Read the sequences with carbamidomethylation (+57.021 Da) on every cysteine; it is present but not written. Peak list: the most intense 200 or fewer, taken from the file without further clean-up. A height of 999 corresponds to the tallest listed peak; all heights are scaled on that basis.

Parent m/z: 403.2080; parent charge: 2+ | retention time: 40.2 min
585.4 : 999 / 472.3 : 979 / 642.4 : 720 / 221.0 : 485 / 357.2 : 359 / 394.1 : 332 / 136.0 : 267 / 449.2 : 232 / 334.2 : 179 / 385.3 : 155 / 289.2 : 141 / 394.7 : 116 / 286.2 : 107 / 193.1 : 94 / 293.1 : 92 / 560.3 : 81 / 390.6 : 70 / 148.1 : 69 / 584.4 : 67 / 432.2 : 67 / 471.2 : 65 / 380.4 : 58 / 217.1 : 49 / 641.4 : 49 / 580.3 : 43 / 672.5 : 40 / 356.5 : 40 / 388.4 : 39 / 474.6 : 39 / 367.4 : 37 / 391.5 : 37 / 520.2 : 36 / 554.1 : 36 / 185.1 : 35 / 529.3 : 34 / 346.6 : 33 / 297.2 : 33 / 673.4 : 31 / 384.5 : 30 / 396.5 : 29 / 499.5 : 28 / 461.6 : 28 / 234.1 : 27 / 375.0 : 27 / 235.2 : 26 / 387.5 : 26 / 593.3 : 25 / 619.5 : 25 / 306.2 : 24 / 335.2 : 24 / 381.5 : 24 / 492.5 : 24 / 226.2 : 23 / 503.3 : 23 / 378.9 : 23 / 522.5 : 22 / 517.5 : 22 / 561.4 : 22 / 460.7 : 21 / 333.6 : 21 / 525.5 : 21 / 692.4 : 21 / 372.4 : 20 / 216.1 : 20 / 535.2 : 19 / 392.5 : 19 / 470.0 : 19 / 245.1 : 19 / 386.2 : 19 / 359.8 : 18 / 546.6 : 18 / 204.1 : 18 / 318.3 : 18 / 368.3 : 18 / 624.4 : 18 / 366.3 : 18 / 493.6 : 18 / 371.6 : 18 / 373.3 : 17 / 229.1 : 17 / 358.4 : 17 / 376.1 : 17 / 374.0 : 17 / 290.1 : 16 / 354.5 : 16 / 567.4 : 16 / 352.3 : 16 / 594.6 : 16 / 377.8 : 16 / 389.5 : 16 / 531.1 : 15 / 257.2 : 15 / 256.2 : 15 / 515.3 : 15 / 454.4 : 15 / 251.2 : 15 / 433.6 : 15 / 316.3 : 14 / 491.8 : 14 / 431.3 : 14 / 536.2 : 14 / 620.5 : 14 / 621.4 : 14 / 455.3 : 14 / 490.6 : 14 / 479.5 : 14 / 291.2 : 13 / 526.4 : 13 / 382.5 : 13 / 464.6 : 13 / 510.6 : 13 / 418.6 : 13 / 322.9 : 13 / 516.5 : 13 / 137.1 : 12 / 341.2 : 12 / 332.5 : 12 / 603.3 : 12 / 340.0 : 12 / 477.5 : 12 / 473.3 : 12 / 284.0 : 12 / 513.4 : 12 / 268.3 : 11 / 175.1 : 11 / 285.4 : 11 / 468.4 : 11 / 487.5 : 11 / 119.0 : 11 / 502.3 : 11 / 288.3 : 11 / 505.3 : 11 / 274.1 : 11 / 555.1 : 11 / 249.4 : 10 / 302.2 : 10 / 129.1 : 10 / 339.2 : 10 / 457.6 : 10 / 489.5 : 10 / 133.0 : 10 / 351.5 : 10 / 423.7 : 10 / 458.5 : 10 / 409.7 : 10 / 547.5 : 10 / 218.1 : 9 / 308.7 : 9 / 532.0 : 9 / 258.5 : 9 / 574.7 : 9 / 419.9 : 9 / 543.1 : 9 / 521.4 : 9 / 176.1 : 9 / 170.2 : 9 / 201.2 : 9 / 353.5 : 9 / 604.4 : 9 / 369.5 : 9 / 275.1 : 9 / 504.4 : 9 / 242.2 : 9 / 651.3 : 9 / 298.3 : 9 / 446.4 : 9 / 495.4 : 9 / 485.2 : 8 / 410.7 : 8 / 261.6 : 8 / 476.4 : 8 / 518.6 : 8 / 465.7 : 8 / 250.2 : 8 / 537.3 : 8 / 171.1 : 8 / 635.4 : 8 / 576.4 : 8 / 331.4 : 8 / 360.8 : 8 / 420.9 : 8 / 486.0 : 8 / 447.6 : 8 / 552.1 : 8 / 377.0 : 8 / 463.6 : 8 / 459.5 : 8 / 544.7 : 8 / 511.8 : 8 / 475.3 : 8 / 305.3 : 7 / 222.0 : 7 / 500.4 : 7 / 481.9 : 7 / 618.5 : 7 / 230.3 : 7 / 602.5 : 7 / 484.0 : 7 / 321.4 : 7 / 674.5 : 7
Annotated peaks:
ion	m/z
y5+	585.4
y4+	472.3
y6+	642.4
b2+	221.0
y3+	357.2
precursor-H2O++	394.1
b4+	449.2
b3+	334.2
y2+	286.2
a2+	193.1
y5++	293.1
b5+	520.2
y1+	185.1
a3+	306.2
y3+ M+1	358.4
y4+ M+1	473.3
Proposed sequence: YGLDATR(+10)
How sure: firm, 99%
Runners-up: none
Chemical formula: C28[13C]6H54N6[15N]4O12
Precursor mass error: +1.1 ppm
Matched intensity: 55%
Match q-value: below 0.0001
Precursor neutral mass: 804.401 Da
Residues the ladder does not order: none

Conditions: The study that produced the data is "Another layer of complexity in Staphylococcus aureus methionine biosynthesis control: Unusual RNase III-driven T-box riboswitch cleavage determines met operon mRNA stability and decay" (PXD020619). Organism(s): Staphylococcus aureus subsp. aureus str. Newman. Peptides were generated by digestion with trypsin. Fragmentation | CID. Low-resolution MS/MS; allow 0.5 m/z on fragment masses.